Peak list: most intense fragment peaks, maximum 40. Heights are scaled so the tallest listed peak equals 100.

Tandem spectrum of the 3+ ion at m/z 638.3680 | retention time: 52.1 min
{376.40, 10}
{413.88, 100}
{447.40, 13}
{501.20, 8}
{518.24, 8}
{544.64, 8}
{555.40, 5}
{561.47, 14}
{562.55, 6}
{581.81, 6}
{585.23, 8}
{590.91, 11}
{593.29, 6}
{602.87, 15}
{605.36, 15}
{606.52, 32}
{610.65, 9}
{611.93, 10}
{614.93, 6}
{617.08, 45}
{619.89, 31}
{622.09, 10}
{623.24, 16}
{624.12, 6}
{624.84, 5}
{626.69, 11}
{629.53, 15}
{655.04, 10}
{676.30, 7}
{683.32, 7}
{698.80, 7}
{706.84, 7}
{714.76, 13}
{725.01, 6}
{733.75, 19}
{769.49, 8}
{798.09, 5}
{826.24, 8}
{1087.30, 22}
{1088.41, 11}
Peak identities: 376.40 y1 +K(+229.16) | 447.40 y2 +A | 518.24 y3 +A | 605.36 y4 +S | 676.30 y5 +A | 544.64 y10 2+ | 706.84 y13 2+ +PID | 413.88 b5 2+ | 555.40 b8 2+ +PVS | 590.91 b9 2+ +A | 655.04 b11 2+ +GA | 769.49 b14 2+ +SAA | 581.81 b9-H2O 2+ | 610.65 b10-H2O 2+ | 725.01 b13-H2O 2+ | 733.75 b13 2+ or y6
Candidates:
- (+229.16)-RDPIDPVSAGASAAK(+229.16), probability 99%
Error: +2.0 ppm; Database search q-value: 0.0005

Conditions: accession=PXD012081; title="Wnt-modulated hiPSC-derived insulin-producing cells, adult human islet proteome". Source species: Homo sapiens. Sample details: run type: fraction series; material: hiPSC-derived pancreatic endocrine cells and adult pancreatic islets (mixed in TMT pool); extract: basic pH reversed-phase peptide fraction. Digestion protease: trypsin. Recorded with CID fragmentation (instrument: Orbitrap Fusion). Fragments were measured at unit resolution, so match them within 0.5 m/z.